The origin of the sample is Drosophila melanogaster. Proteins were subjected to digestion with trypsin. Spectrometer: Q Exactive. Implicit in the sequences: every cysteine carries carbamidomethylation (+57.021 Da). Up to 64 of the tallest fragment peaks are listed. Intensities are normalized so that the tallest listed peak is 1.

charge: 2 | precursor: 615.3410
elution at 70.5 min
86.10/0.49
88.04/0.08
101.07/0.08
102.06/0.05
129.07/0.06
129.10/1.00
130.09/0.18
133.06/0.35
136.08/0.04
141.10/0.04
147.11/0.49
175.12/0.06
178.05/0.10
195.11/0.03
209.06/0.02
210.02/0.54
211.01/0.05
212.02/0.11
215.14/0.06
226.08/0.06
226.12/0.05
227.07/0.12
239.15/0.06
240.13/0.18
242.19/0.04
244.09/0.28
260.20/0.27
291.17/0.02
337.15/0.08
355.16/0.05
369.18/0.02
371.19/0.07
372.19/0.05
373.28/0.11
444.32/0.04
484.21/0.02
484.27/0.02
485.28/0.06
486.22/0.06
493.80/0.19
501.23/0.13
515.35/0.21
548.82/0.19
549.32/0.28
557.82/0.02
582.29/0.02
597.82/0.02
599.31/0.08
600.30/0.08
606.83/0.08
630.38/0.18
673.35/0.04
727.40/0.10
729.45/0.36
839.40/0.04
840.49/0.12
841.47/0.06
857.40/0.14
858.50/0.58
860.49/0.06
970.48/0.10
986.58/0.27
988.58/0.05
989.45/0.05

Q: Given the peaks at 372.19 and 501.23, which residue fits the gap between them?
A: Difference 129.04, in line with glutamate (E) (residue mass 129.04).

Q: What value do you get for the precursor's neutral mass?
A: 1228.667 Da [(m/z − 1.00728) × 2].

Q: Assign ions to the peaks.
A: 147.11 is y1 +K | 260.20 is y2 +L | 373.28 is y3 +L | 444.32 is y4 +A | 515.35 is y5 +A | 630.38 is y6 +D | 729.45 is y7 +V | 858.50 is y8 +E | 986.58 is y9 +K | 493.80 is y9^2 | 557.82 is y10^2 +Q | 244.09 is b2 +DQ | 372.19 is b3 +K | 501.23 is b4 +E | 600.30 is b5 +V | 857.40 is b8 +DAA | 970.48 is b9 +L | 129.10 is y1-H2O | 130.09 is y1-NH3 | 242.19 is y2-H2O | 841.47 is y8-NH3 | 485.28 is y9-NH3^2 | 548.82 is y10-H2O^2 | 549.32 is y10-NH3^2 | 226.08 is b2-H2O | 227.07 is b2-NH3 | 355.16 is b3-NH3 | 484.21 is b4-NH3 | 582.29 is b5-H2O | 839.40 is b8-H2O | 88.04 is a1 | 606.83 is precursor-NH3^2 | 371.19 is internal DAAL | 86.10 is imm L/I | 101.07 is imm Q | 102.06 is imm E

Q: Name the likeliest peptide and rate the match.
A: DQKEVDAALLK
Posterior probability: 99%

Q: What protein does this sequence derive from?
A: Large ribosomal subunit protein eL6 (RpL6, Q9V9W3), residues 220 to 230.